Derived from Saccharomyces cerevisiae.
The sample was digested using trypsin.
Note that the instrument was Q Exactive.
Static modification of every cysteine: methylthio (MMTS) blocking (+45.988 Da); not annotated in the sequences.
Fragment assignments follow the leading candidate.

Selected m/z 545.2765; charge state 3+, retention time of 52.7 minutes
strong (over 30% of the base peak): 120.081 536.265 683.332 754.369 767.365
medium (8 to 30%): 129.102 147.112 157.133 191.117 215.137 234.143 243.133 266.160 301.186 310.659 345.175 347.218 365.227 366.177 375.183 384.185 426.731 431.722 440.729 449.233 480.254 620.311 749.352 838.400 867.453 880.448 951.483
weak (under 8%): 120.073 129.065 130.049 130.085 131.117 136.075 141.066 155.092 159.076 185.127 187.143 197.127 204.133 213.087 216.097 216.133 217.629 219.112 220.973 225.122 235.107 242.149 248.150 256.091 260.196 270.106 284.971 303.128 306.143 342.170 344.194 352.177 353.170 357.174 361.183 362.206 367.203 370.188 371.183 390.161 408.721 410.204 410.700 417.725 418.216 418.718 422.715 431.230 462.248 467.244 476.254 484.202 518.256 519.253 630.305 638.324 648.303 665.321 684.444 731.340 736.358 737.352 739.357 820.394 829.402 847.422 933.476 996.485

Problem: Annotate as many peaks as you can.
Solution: 147.112 (y1); 234.143 (y2); 362.206 (y3); 449.233 (y4); 225.122 (y4^2); 536.265 (y5); 683.332 (y6); 342.170 (y6^2); 754.369 (y7); 867.453 (y8); 996.485 (y9); 266.160 (b2); 365.227 (b3); 480.254 (b4); 638.324 (b6); 767.365 (b7); 384.185 (b7^2); 880.448 (b8); 440.729 (b8^2); 951.483 (b9); 129.102 (y1-H2O); 130.085 (y1-NH3); 216.133 (y2-H2O); 344.194 (y3-H2O); 345.175 (y3-NH3); 518.256 (y5-H2O); 665.321 (y6-H2O); 736.358 (y7-H2O); 248.150 (b2-H2O); 347.218 (b3-H2O); 462.248 (b4-H2O); 620.311 (b6-H2O); 310.659 (b6-H2O^2); 749.352 (b7-H2O); 375.183 (b7-H2O^2); 431.722 (b8-H2O^2); 933.476 (b9-H2O); 467.244 (b9-H2O^2); 141.066 (internal GT-H2O); 157.133 (internal LA-CO); 159.076 (internal GT); 185.127 (internal LA); 191.117 (internal AF-CO); 215.137 (internal EL-CO); 216.097 (internal SQ); 219.112 (internal AF); 235.107 (internal FS); 243.133 (internal EL); 303.128 (internal SSQ); 306.143 (internal AFS); 390.161 (internal SSQS); 120.081 (imm(F))

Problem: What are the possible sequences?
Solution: HKVN(deam)GTELAFSSQSK
Posterior probability: 0.99

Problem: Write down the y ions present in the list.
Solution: y1, y2, y3, y4, y5, y6, y7, y8 and y9.

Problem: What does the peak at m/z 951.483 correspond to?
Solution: m/z 951.483 = b9; the first 9 residues (HKVNGTELA), charge 1+.

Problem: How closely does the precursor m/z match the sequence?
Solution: Computed m/z 545.2775, giving -1.9 ppm error.